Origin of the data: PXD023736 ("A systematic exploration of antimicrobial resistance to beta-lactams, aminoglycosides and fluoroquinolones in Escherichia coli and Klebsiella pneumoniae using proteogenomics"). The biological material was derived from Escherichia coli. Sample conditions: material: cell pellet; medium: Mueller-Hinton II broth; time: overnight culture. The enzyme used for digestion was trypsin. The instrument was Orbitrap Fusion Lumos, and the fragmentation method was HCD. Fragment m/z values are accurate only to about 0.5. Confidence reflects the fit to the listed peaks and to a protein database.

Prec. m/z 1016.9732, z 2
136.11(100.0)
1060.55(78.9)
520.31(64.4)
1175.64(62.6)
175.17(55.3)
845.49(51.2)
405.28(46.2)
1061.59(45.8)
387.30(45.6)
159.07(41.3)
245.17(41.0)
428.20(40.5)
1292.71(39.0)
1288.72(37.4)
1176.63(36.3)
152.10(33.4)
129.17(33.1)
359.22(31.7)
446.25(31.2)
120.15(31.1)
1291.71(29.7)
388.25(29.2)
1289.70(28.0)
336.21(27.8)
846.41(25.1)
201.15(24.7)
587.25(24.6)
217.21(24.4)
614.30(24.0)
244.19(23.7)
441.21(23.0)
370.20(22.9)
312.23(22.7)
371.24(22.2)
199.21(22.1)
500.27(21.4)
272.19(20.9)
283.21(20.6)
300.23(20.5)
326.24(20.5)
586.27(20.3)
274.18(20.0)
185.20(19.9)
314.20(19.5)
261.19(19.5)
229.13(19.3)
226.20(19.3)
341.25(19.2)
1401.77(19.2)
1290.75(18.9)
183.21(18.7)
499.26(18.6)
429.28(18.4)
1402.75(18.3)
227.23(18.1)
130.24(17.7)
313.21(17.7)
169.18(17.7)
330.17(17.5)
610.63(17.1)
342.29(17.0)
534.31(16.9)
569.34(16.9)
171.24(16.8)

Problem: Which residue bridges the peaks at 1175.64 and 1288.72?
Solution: Delta = 113.08; match: leucine or isoleucine (L/I) (residue mass 113.08).

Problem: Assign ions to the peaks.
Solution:
  159.07 Imm-W
  175.17 y1
  217.21 a2
  245.17 b2
  341.25 b3-H2O
  359.22 b3
  387.30 y3-H2O
  405.28 y3
  428.20 b4-H2O
  446.25 b4
  520.31 y4
  614.30 b5-H2O
  845.49 y7
  846.41 y7 13C
  1060.55 y10
  1061.59 y10 13C
  1175.64 y11
  1176.63 y11 13C
  1288.72 y12
  1289.70 y12 13C
  1401.77 y13
  1402.75 y13 13C

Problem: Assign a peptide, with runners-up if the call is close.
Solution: DENSWLIDGGTPIDDVMR, 99%

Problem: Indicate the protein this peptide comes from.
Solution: Polyamine export protein (paeA, P0AE47), residues 349 to 366.

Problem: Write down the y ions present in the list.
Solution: y1, y3, y4, y7, y10, y11, y12 and y13.